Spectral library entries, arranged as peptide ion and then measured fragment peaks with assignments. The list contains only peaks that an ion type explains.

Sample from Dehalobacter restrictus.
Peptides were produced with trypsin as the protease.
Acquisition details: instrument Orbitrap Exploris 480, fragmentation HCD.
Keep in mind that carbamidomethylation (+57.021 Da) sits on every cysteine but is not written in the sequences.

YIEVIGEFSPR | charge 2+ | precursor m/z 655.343
120.081 349 imm. F
136.076 999 imm. Y
249.160 900 a2
255.146 90 y2-NH3
277.155 360 b2
394.208 337 y7-H2O++
406.197 304 b3
506.272 201 y4
692.336 582 y6
805.420 450 y7
904.491 230 y8
905.491 238 y8 iso1
1033.531 495 y9
1034.533 555 y9 iso1
Confidence in the match: 99%

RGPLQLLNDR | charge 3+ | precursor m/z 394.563
112.087 109 imm. R-NH3
157.109 108 y1-H2O
158.093 100 y1-NH3
175.119 999 y1
214.130 565 b2
311.183 184 b3
387.163 180 y3-NH3
396.272 350 a4
404.189 588 y3
424.267 893 b4
517.273 835 y4
524.331 180 a5
552.325 667 b5
630.356 733 y5
637.412 214 a6
665.409 160 b6
741.388 133 y6-NH3
Confidence in the match: 99%

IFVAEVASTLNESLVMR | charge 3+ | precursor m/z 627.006
120.081 763 imm. F
143.118 119 int(VA-CO)
171.113 245 int(VA)
173.092 80 int(AE-CO)
173.128 223 int(SL-CO)
175.119 347 y1
183.113 76 int(SL-H2O)
187.144 96 int(TL-CO)
197.129 84 int(TL-H2O)
201.087 174 int(AE)
201.123 372 int(SL)
215.139 91 int(TL)
228.135 105 int(LN)
229.119 112 int(EV)
233.165 648 a2
244.093 155 int(NE)
261.160 561 b2
289.134 73 y2-NH3
300.156 380 int(VAE)
306.160 181 y2
318.181 68 int(FVA)
360.228 151 b3
371.193 108 int(AEVA)
405.228 316 y3
447.226 106 int(FVAE)
518.312 288 y4
560.308 147 b5
605.344 748 y5
659.377 283 b6
716.370 79 y6-H2O
730.414 120 b7
734.386 406 y6
831.403 203 y7-NH3
848.429 999 y7
944.490 70 y8-NH3
945.492 71 y8-NH3 iso1
961.511 245 y8
1062.558 114 y9
1132.570 85 y10-NH3
1149.597 150 y10
1220.630 138 y11
Confidence in the match: 99%

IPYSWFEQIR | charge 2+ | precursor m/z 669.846
120.081 237 imm. F
136.076 480 imm. Y
159.092 78 imm. W
175.119 267 y1
183.149 179 a2
211.144 187 b2
233.129 512 int(PY-CO)
242.150 136 int(QI)
261.124 225 int(PY)
330.145 42 int(PYS-H2O)
348.156 176 int(PYS)
416.262 79 y3
545.304 162 y4
604.299 65 y9-H2O++
613.303 166 y9++
692.372 386 y5
878.451 354 y6
947.473 51 y7-H2O
965.483 999 y7
1128.547 707 y8
1225.599 237 y9
Confidence in the match: 99%